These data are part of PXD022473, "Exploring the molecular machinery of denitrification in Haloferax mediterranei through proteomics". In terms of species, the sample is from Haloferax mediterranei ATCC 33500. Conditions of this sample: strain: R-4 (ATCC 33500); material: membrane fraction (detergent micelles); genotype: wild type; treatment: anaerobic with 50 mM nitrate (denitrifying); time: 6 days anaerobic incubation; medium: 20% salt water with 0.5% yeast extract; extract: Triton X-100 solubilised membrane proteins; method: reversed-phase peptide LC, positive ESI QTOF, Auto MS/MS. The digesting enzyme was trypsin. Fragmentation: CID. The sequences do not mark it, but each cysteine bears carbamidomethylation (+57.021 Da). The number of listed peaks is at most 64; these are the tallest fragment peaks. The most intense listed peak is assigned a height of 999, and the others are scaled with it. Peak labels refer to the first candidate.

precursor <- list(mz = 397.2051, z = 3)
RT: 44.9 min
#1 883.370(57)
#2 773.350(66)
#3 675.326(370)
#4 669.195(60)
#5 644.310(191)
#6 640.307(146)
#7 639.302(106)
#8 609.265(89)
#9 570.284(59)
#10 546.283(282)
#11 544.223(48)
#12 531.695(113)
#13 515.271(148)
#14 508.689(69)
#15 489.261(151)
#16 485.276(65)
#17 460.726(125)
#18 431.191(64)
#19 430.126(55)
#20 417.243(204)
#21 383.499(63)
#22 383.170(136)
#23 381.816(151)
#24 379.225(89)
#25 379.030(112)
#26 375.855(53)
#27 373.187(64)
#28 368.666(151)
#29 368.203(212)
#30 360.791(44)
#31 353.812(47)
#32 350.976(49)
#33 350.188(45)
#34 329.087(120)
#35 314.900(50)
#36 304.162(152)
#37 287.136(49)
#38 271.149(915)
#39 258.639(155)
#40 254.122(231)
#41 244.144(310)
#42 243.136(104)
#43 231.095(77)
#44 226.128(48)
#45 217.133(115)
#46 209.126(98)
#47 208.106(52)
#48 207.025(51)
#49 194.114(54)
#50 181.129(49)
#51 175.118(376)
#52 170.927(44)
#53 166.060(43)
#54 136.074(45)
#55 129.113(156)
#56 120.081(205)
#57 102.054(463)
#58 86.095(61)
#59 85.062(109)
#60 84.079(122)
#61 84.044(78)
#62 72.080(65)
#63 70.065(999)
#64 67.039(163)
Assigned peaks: 175.12 y1, 304.16 y2, 417.24 y3, 209.13 y3(2+), 546.28 y4, 675.33 y5, 271.15 b2, 368.20 b3, 515.27 b4, 644.31 b5, 773.35 b6, 287.14 y2-NH3, 254.12 b2-NH3, 350.19 b3-H2O, 129.11 a1, 70.07 P immonium, 84.04 E-H2O immonium, 86.10 L/I immonium, 102.05 E immonium, 120.08 F immonium
Match: RNPFEEIER
Estimated confidence: 99%
Formula: C51H80N16O17 | Mass error: +4.0 ppm | Matched intensity: 57% | Bond coverage: 7 of 8 | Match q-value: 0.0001 | Protein match: Heat-shock protein Hsp20 (hsp20, I3R9S2) | Observed mass: 1188.593 Da